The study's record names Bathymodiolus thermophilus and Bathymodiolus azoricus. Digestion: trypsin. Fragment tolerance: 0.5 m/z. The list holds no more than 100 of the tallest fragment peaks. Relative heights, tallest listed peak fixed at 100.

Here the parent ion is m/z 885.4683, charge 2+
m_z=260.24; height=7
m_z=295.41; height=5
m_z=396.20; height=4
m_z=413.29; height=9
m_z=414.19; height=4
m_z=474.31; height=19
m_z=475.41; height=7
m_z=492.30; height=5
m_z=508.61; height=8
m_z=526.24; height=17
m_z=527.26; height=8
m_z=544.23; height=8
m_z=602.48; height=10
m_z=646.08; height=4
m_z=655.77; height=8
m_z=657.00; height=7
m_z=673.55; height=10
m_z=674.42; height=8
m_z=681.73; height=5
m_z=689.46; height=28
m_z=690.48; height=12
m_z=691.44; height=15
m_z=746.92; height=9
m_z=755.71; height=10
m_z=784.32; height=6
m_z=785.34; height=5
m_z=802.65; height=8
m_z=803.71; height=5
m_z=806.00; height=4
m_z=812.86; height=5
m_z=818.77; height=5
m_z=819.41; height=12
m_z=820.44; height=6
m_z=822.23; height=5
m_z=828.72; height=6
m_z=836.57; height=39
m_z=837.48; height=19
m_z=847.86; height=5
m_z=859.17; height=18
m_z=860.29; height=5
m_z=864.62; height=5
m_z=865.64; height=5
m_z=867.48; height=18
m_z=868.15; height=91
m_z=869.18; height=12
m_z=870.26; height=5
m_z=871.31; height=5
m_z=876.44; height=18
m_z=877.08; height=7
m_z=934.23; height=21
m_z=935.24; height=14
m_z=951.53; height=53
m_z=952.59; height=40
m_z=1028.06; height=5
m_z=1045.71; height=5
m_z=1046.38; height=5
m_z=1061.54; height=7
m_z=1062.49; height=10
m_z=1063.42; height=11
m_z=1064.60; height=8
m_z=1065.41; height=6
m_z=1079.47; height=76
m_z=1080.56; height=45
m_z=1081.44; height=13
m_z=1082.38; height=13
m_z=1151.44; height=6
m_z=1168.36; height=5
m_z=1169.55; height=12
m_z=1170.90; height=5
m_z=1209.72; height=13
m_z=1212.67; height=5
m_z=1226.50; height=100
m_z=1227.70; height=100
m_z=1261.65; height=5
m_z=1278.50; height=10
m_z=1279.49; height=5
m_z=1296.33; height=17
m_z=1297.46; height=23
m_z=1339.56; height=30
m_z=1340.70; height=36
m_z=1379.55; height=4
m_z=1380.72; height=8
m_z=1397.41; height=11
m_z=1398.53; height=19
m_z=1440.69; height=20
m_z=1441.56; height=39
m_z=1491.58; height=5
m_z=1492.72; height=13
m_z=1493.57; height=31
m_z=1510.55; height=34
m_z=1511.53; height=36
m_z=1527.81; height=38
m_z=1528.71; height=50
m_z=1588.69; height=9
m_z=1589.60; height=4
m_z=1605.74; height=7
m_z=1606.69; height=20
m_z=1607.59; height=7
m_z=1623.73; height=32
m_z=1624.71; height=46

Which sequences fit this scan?
1. NQSTLFQDFSQTILK	high

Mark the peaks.
260.24 is y(2) | 413.29 is b(4)-H2O | 474.31 is y(4) | 475.41 is y(4) isotope | 526.24 is b(5)-H2O | 544.23 is b(5) | 602.48 is y(5) | 689.46 is y(6) | 690.48 is y(6) isotope | 691.44 is b(6) | 819.41 is b(7) or y(7)-NH3 | 836.57 is y(7) | 837.48 is y(7) isotope | 876.44 is precursor-H2O 2+ | 934.23 is b(8) | 935.24 is b(8) isotope | 951.53 is y(8) | 952.59 is y(8) isotope | 1061.54 is y(9)-H2O | 1062.49 is y(9)-NH3 | 1063.42 is b(9)-H2O | 1064.60 is b(9)-H2O isotope | 1079.47 is y(9) | 1080.56 is y(9) isotope | 1151.44 is b(10)-NH3 | 1168.36 is b(10) | 1226.50 is y(10) | 1278.50 is b(11)-H2O | 1296.33 is b(11) | 1339.56 is y(11) | 1379.55 is b(12)-H2O | 1397.41 is b(12) | 1440.69 is y(12) | 1492.72 is b(13)-H2O | 1493.57 is b(13)-NH3 | 1510.55 is b(13) | 1511.53 is b(13) isotope | 1527.81 is y(13) | 1605.74 is b(14)-H2O | 1606.69 is b(14)-NH3 | 1607.59 is b(14)-NH3 isotope | 1623.73 is b(14)